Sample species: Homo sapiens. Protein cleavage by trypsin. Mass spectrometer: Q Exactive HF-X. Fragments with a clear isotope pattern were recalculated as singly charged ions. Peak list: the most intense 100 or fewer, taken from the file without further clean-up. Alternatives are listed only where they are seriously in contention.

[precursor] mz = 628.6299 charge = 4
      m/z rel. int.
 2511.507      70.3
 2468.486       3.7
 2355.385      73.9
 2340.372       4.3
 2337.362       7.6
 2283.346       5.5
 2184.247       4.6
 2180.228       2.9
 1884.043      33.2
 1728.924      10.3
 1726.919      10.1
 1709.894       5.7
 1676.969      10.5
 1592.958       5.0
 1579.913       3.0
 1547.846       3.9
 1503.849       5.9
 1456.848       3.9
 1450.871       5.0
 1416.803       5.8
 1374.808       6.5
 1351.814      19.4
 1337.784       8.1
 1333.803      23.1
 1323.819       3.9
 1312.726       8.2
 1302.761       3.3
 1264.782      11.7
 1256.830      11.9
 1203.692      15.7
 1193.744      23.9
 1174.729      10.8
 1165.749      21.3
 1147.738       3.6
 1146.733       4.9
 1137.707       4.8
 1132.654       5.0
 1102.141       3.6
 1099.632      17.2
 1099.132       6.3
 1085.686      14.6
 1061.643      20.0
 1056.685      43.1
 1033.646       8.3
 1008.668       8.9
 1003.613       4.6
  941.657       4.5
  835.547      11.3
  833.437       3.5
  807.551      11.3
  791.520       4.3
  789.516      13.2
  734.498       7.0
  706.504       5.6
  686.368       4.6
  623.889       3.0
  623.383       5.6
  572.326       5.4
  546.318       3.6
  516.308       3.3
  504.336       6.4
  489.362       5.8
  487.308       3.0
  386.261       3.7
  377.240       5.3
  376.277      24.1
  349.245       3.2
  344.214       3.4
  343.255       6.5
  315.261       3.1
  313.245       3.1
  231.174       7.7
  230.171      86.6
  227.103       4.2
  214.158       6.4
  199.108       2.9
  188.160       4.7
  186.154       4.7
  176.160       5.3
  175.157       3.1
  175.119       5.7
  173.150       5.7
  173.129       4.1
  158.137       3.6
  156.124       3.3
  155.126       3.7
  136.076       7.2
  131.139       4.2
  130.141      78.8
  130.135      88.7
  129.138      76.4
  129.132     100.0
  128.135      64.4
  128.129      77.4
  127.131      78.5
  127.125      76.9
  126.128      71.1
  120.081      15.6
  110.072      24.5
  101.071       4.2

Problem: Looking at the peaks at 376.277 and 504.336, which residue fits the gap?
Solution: The spacing comes out at 128.059. That corresponds to glutamine (Q), residue mass 128.059.

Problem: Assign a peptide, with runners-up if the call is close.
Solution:
1. [+229.1629]-FK[+229.1629]TPELAEEFK[+229.1629]QK[+229.1629] | 0.99

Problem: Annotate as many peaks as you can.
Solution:
101.071: Q immonium
120.081: F immonium
126.128: tag reporter
127.125: tag reporter
127.131: tag reporter
128.129: tag reporter
128.135: tag reporter
129.132: tag reporter
129.138: tag reporter
130.135: tag reporter
130.141: tag reporter
131.139: tag reporter
230.171: whole tag
231.174: whole tag M+1
349.245: a1
376.277: y1
377.240: b1
487.308: y2-NH3
504.336: y2
623.383: b7 2+
623.889: b7 2+ M+1
706.504: a2
734.498: b2
807.551: a3
835.547: b3
1008.668: y4
1033.646: a5
1061.643: b5
1137.707: y5
1146.733: a6
1147.738: a6 M+1
1174.729: b6
1337.784: y7
1374.808: b8
1450.871: y8
1503.849: b9
1579.913: y9
1676.969: y10
2511.507: parent